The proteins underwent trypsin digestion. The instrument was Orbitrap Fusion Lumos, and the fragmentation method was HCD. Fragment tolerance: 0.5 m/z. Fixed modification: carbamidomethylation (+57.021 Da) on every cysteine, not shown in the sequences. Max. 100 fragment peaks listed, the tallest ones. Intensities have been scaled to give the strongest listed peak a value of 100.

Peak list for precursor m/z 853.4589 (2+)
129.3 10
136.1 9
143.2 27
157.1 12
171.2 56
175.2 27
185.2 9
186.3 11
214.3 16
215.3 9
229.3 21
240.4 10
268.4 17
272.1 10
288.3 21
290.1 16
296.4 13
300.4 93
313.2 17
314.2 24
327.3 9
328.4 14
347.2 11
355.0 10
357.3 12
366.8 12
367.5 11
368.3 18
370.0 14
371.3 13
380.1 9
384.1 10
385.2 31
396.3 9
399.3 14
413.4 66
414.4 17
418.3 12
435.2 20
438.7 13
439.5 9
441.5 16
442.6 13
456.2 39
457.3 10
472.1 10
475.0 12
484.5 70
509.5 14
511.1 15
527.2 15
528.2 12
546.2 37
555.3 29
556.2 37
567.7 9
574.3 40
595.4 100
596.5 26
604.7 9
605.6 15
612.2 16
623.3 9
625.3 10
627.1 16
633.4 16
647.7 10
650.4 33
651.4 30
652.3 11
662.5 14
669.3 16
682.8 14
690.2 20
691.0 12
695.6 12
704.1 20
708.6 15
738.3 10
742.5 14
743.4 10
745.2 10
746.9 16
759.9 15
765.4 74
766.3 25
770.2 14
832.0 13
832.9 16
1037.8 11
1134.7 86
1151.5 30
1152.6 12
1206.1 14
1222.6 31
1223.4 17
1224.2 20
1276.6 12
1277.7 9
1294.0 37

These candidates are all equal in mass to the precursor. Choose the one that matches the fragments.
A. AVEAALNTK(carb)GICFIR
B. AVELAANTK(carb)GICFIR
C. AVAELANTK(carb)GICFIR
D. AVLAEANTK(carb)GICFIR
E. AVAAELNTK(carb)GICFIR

(B)
Matching the b and y ions to the spectrum gives 18 for A, 21 for B, 18 for C, 18 for D and 16 for E.

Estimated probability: 90%
Fragment annotation: a2 143.2, b2 171.2, y1 175.2, a3 272.1, y2 288.3, b3 300.4, b4 413.4, b4 iso1 414.4, y3 435.2, b5 484.5, b6 555.3, y4 595.4, y4 iso1 596.5, y10^2+ 612.2, b7 669.3, y12^2+ 704.1, y5 708.6, y6 765.4, y6 iso1 766.3, y8 1037.8, y9 1151.5, y9 iso1 1152.6, y10 1222.6, y10 iso1 1223.4, y11 1294.0